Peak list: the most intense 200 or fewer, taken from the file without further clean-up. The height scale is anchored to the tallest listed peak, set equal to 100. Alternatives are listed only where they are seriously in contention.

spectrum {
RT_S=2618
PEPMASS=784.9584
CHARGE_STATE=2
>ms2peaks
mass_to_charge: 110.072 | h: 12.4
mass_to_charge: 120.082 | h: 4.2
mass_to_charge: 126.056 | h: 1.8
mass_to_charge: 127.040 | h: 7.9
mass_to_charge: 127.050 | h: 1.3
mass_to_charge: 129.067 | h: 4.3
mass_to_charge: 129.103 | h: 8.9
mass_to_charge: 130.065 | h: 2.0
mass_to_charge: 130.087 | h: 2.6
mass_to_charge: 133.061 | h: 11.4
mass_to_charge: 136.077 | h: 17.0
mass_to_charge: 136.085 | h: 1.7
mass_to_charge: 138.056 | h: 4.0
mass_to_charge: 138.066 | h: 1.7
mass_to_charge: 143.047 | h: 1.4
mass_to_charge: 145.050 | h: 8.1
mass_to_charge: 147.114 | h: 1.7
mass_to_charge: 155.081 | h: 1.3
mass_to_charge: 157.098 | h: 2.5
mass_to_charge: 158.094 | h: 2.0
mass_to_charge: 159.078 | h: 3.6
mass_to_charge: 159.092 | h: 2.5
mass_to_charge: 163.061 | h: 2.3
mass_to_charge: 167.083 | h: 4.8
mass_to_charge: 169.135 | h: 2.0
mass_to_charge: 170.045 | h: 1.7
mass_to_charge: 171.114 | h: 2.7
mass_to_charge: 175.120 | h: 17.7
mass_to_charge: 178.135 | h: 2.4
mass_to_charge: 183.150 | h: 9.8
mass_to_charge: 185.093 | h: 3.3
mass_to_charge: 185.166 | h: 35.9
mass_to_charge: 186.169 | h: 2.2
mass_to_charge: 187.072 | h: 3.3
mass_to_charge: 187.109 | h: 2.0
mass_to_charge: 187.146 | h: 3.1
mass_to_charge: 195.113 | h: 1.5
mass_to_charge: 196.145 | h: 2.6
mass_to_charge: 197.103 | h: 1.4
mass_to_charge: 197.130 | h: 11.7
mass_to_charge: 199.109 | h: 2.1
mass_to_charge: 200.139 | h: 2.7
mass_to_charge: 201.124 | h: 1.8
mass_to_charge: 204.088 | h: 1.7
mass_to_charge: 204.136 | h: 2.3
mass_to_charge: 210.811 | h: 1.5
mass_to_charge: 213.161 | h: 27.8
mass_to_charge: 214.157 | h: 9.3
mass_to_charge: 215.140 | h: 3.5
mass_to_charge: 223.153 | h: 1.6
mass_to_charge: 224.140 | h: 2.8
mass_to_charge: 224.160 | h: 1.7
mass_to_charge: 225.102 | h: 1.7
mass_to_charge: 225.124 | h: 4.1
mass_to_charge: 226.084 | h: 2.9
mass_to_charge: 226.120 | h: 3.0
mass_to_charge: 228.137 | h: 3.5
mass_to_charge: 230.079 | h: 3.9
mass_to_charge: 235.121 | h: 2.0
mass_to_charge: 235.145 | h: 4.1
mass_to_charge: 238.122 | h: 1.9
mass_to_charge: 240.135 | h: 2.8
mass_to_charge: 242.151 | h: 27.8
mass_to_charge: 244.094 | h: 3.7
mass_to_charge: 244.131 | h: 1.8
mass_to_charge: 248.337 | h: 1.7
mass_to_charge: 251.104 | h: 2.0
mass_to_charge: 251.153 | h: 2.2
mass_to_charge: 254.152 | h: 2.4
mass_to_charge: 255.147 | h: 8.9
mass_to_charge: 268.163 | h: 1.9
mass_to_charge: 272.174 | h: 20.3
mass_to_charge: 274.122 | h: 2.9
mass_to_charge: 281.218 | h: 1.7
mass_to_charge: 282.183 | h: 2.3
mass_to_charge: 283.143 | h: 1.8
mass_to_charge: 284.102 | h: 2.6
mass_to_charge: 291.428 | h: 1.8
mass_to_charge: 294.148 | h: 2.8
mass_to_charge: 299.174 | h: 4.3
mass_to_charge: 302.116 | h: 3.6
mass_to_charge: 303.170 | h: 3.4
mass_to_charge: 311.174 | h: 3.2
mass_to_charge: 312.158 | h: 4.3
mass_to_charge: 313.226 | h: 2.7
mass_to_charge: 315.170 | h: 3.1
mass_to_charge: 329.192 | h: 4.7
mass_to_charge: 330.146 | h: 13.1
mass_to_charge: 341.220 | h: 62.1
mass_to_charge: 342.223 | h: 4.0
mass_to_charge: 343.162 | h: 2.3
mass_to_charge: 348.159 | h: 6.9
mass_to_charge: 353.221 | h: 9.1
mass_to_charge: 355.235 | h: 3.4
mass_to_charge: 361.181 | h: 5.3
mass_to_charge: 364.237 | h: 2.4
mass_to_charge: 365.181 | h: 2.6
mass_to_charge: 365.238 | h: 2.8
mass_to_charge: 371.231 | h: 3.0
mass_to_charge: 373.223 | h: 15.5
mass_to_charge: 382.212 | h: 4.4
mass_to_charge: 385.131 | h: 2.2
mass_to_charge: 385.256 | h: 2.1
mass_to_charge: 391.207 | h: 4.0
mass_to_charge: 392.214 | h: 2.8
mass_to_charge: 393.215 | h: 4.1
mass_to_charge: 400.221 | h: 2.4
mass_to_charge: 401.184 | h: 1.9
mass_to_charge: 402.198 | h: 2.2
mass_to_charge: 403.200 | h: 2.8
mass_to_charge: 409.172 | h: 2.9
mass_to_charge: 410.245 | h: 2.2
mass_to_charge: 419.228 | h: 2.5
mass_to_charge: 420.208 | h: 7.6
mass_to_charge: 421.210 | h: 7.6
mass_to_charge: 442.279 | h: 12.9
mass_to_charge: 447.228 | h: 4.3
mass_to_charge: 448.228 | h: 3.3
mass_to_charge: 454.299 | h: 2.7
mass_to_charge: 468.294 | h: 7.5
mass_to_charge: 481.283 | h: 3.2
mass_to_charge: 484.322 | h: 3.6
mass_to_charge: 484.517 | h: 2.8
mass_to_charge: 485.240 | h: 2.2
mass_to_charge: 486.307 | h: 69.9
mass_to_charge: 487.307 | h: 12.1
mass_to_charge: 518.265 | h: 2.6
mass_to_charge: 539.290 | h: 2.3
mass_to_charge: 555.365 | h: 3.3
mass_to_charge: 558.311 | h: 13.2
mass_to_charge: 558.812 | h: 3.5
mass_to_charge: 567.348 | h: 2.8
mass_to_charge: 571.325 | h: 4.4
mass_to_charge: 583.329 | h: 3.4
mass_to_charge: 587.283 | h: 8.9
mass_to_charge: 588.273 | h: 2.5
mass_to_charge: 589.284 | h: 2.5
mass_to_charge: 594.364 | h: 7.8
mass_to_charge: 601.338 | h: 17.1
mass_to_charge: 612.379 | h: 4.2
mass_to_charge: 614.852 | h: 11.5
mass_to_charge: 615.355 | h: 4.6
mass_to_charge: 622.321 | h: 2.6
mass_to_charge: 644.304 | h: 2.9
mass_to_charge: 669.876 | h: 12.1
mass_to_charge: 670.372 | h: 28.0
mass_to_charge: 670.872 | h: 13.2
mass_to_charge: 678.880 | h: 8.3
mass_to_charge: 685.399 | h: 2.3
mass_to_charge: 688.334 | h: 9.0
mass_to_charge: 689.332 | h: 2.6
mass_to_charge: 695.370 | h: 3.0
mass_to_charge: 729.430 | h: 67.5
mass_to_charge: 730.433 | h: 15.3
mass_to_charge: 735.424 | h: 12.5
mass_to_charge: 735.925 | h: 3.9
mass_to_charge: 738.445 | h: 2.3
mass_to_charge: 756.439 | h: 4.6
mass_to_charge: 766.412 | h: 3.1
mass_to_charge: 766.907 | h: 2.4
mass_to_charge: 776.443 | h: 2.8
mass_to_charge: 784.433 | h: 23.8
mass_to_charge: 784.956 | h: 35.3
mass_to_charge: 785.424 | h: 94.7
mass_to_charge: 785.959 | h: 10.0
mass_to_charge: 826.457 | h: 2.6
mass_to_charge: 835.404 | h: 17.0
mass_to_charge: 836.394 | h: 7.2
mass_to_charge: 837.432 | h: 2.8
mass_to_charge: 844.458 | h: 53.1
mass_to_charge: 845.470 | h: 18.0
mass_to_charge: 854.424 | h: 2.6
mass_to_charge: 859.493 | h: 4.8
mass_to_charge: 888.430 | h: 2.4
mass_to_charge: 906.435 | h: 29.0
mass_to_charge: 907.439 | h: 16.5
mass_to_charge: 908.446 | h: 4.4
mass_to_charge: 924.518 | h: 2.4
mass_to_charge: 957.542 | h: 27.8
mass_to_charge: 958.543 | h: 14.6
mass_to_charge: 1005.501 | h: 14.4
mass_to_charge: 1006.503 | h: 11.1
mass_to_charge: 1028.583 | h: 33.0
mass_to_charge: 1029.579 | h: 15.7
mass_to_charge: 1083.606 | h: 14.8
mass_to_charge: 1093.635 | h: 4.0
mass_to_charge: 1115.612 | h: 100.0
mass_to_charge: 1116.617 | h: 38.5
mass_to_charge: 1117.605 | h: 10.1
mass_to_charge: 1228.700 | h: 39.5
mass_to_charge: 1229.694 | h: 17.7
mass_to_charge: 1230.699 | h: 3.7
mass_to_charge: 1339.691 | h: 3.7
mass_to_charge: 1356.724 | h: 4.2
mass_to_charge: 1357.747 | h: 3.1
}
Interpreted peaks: 175.120 = y(1)+, 272.174 = y(2)+, 373.223 = y(3)+, 486.307 = y(4)+, 601.338 = y(5)+, 729.430 = y(6)+, 844.458 = y(7)+, 957.542 = y(8)+, 1028.583 = y(9)+, 1115.612 = y(10)+, 558.311 = y(10)++, 1228.700 = y(11)+, 614.852 = y(11)++, 678.880 = y(12)++, 735.424 = y(13)++, 213.161 = b(2)+, 341.220 = b(3)+, 612.379 = b(6)+, 1083.606 = b(10)+, 158.094 = y(1)-NH3+, 255.147 = y(2)-NH3+, 468.294 = y(4)-H2O+, 583.329 = y(5)-H2O+, 669.876 = y(12)-H2O++, 670.372 = y(12)-NH3++, 594.364 = b(6)-H2O+, 185.166 = a(2)+, 313.226 = a(3)+, 776.443 = precursor-NH3++, 784.956 = precursor++, 159.078 = int SA, 171.114 = int TP-CO, 187.146 = int IT-CO, 197.130 = int IT-H2O, 199.109 = int TP, 201.124 = int IS, 214.157 = int LQ-CO, 215.140 = int IT, 242.151 = int LQ, 244.131 = int DK, 355.235 = int LQI, 400.221 = int QISA, 186.169 = a(2)+ iso1, 342.223 = b(3)+ iso1, 487.307 = y(4)+ iso1, 558.812 = y(10)++ iso1, 615.355 = y(11)++ iso1, 670.872 = y(12)-NH3++ iso1, 730.433 = y(6)+ iso1, 735.925 = y(13)++ iso1, 958.543 = y(8)+ iso1, 1029.579 = y(9)+ iso1, 1116.617 = y(10)+ iso1, 1229.694 = y(11)+ iso1, 1230.699 = y(11)+ iso2
Proposed peptide: VLQISAIDKDITPR
Estimated probability: 0.99
PTMs: none; Intensity explained: 58%; Cleavages seen: 13 of 13; Protein: Cadherin-5 (CDH5, P33151); Protein's organism: Homo sapiens; Measured neutral mass: 1567.902 Da; Order not shown by the fragments: none

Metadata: The sample analysed here came from Homo sapiens. Frag. method: HCD.